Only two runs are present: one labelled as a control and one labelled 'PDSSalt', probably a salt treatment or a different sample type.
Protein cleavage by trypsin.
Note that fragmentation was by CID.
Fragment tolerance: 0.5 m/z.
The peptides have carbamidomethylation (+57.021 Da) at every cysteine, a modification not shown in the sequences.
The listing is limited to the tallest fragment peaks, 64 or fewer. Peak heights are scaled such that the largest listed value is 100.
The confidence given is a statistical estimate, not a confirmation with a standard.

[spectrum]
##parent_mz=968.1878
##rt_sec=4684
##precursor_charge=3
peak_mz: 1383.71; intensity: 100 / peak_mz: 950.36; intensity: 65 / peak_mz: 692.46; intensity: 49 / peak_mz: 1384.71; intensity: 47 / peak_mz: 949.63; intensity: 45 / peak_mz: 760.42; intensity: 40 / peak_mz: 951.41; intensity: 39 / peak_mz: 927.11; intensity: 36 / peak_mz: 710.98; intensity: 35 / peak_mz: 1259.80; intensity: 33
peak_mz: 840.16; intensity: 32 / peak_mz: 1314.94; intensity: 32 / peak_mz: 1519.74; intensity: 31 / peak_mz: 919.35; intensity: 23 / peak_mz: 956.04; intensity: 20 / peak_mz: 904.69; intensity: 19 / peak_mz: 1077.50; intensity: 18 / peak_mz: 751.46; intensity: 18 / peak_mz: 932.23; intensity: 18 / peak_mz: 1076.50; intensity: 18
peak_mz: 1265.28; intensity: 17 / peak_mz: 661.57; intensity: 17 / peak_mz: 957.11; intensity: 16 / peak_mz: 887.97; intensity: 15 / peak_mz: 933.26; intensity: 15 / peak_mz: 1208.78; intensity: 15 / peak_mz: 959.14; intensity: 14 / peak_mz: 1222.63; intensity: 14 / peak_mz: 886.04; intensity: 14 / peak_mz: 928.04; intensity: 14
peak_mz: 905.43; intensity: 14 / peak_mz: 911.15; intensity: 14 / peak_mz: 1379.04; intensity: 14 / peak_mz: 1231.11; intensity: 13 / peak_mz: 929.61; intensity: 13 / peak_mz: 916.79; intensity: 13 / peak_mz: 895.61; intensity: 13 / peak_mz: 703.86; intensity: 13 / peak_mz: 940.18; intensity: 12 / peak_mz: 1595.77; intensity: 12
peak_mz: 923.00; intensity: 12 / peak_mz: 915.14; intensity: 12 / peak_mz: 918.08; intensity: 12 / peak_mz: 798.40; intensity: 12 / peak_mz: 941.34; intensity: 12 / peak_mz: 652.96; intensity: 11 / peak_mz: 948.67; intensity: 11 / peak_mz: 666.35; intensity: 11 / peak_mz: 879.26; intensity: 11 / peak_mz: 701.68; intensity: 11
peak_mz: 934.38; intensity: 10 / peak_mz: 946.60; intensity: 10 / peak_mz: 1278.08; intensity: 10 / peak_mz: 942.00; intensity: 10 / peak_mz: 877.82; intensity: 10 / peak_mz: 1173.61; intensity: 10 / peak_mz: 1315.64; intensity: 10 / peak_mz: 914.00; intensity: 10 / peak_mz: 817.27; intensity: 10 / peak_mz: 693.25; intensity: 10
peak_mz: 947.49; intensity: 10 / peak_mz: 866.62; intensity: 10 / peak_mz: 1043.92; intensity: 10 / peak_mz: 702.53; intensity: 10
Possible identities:
1. IHANSITDVVAVEAVPLDQIDQSLVQK, probability 90%
Molecular formula: C127H212N34O43; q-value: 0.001; Cleavage: one end was not made by the enzyme
Identified fragments: y12 (1383.71) | y12^2 (692.46) | y12 iso1 (1384.71) | b15^2 (760.42) | y17^2 (927.11) | b14^2 (710.98) | b25^2 (1314.94) | b15 (1519.74) | b15-H2O^2 (751.46) | b24^2 (1265.28) | b23^2 (1208.78) | b26^2 (1379.04) | b18^2 (923.00) | b13-H2O^2 (666.35) | y10 (1173.61) | y7 (817.27) | b20^2 (1043.92)